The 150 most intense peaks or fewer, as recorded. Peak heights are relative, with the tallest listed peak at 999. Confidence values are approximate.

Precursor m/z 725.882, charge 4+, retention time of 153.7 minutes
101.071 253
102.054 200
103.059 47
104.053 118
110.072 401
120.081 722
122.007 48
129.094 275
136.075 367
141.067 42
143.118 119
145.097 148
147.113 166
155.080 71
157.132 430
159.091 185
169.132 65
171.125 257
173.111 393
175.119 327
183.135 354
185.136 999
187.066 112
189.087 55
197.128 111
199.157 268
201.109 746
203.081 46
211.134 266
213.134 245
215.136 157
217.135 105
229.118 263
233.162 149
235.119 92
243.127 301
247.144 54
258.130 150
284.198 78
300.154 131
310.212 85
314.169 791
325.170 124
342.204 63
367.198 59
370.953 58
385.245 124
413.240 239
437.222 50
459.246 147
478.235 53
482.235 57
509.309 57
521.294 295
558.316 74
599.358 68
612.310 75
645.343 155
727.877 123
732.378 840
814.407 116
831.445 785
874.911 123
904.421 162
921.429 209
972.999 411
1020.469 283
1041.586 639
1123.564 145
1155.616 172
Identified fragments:
  101.071 immonium Q
  102.054 immonium E
  103.059 immonium E 13C
  104.053 immonium M
  110.072 immonium H
  120.081 immonium F
  157.132 a_2
  175.119 y_1
  229.118 int(EV)
  235.119 int(PH)
  247.144 int(VF)
  300.154 int(AEV)
  310.212 int(PLV)
  314.169 b_3
  342.204 int(EVL)
  385.245 a_4
  413.240 b_4
  459.246 y_3
  521.294 y_9 2+
  558.316 y_4
  645.343 y_5
  732.378 y_6
  814.407 y_7-NH3
  831.445 y_7
  972.999 y_17 2+
  1041.586 y_9
  1123.564 y_20 2+
  1155.616 y_10
Match: LAEVLEAVMPHLDQAQNPLVSSVFHR - 90%
PTMs: none | Theoretical neutral mass: 2899.5014 Da | Intensity explained: 51% | Bonds covered: 12 of 25 | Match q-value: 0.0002

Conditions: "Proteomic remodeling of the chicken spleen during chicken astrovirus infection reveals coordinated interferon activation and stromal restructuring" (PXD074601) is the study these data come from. Sample organism: Gallus gallus. Protease used: trypsin. The data come from Q Exactive.